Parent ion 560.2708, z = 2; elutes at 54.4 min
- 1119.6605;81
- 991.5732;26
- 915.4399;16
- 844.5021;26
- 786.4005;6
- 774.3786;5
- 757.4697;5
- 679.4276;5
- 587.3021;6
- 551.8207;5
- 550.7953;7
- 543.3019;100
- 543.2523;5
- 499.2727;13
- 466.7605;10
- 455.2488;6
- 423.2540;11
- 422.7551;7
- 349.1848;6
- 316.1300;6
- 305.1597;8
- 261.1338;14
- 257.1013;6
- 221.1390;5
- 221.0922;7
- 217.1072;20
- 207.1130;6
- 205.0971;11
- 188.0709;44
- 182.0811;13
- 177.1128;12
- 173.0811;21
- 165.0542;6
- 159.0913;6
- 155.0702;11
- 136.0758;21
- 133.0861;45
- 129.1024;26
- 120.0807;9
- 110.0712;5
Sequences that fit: {"KSLEEAQEW": "90%"}
Elemental formula: C49H74N12O18
Precursor error: +2.4 ppm
Matched intensity: 8%
Cleavages seen: 3 of 8
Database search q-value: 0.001
Protein's organism: Homo sapiens
Order not fixed by the main ion series: K1-E5, A6-Q7
Peak annotations: {"915.4399": "b8", "205.0971": "y1", "159.0913": "imm. W", "786.4005": "b7", "587.3021": "b5", "316.1300": "y2-H2O"}

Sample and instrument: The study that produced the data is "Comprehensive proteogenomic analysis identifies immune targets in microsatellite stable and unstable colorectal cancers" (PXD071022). Organism: Homo sapiens. Frozen tumour tissue was homogenised and lysed in CHAPS. MHC I complexes were immunoprecipitated with W6/32, eluted with acid and peptides desalted on C18 stage tips. Runs used a nanoLC Aurora 25 cm C18 column with a 106 min gradient on an Orbitrap Ascend in DDA mode. The sample: material: primary tumor tissue (colon); clinical group: colorectal adenocarcinoma; extract: HLA class I peptides (W6/32 immunoprecipitation). The spectra come from peptides that were not subjected to protease digestion. Measurements were performed with Orbitrap Ascend as the instrument.